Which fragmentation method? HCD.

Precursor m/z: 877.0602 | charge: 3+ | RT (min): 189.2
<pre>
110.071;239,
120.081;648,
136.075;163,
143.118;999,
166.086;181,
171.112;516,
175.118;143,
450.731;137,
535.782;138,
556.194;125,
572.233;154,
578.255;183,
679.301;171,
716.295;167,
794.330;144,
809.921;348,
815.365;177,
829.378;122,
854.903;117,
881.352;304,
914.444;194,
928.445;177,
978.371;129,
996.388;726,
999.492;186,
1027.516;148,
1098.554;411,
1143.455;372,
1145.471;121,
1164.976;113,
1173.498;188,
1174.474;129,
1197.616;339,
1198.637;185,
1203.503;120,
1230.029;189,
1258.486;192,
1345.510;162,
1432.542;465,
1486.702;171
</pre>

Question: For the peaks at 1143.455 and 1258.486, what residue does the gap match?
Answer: Delta = 115.031; match: aspartate (D) (residue mass 115.027).

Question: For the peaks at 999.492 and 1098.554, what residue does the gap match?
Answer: The difference is 99.062, which corresponds to valine (V), residue mass 99.068.

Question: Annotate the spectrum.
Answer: 166.086 is y1 +F; 578.255 is y5; 679.301 is y6 +T; 794.330 is y7 +D; 881.352 is y8 +S; 996.388 is y9 +N(+0.98); 1143.455 is y10 +F; 572.233 is y10²⁺; 1258.486 is y11 +D; 1345.510 is y12 +S; 1432.542 is y13 +S; 1173.498 is y21²⁺; 1230.029 is y22²⁺ +L; 171.112 is b2 +GI; 999.492 is b9; 1098.554 is b10 +V; 1197.616 is b11 +V; 1486.702 is b14 +SSD; 978.371 is y9-H2O; 1164.976 is y21-NH3²⁺; 143.118 is a2; 110.071 is imm. H; 120.081 is imm. F; 136.075 is imm. Y

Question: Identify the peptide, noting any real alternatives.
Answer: {"GILGYTEHQVVSSDFN(+0.98)SDTHSSTF": "99%"}

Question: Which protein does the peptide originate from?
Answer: Glyceraldehyde-3-phosphate dehydrogenase (GAPDH, P04406), residues 272 to 295.

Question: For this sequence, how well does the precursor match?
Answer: The m/z should be 877.0611 in theory, so the error is -1.1 ppm.

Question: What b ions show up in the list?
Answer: b2, b9, b10, b11 and b14.

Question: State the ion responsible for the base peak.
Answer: Ion a2 is the peak at m/z 143.118: the first 2 residues (GI), charge 1+, minus CO.